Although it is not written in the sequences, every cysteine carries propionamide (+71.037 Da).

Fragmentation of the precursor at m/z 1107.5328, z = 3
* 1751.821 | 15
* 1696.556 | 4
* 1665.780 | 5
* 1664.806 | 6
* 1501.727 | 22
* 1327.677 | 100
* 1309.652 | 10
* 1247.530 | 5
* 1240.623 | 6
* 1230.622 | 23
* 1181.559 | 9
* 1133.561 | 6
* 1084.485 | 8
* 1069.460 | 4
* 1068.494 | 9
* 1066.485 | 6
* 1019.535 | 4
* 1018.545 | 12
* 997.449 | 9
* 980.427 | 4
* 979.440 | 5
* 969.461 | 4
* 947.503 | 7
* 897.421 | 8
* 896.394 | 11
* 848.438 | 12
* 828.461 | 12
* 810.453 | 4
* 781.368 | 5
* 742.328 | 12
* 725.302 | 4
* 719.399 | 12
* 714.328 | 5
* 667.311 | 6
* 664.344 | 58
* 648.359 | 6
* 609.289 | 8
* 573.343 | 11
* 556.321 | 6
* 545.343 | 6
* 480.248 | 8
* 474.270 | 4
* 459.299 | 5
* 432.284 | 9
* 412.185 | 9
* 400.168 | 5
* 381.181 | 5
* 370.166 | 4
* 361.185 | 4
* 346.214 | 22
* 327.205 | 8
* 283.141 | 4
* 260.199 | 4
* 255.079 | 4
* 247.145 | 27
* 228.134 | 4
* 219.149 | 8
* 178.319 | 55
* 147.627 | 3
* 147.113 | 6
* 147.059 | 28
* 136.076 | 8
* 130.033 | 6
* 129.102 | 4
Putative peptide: VFVINPGTPNAECGVSYCPPDAVEATDTALK 99%
Modified residues: only the fixed ones
Calculated mass: 3319.5741 Da
Error: +0.7 ppm
Explained intensity: 64%
Bond coverage: 18 of 30
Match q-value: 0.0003
Residues the ladder does not order: V1-F2, P6-T8, P9-V15, P20-D21, T26-D27, T28-A29
Annotation: y1-H2O at 129.102; immonium Y at 136.076; y1 at 147.113; a2 at 219.149; internal-IN at 228.134; b2 at 247.145; y2 at 260.199; internal-PNA at 283.141; internal-VIN at 327.205; b3 at 346.214; internal-PPDA at 381.181; internal-PNAE at 412.185; y4 at 432.284; b4 at 459.299; internal-FVIN at 474.270; internal-PPDAV at 480.248; a5 at 545.343; b5-NH3 at 556.321; b5 at 573.343; internal-PPDAVE at 609.289; y6 at 648.359; y13++ at 664.344; y7 at 719.399; b8-H2O at 810.453; b8 at 828.461; y8 at 848.438; y9 at 947.503; y10 at 1018.545; y12 at 1230.622; y13 at 1327.677; y14 at 1501.727; y15 at 1664.806; y16 at 1751.821

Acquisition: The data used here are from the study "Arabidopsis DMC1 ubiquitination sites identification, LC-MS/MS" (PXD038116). The sample: organism: Arabidopsis thaliana; material: recombinant DMC1 protein purified from Escherichia coli; treatment: in vitro ubiquitination assay. Proteins were subjected to digestion with trypsin. Which instrument? Orbitrap Fusion Lumos.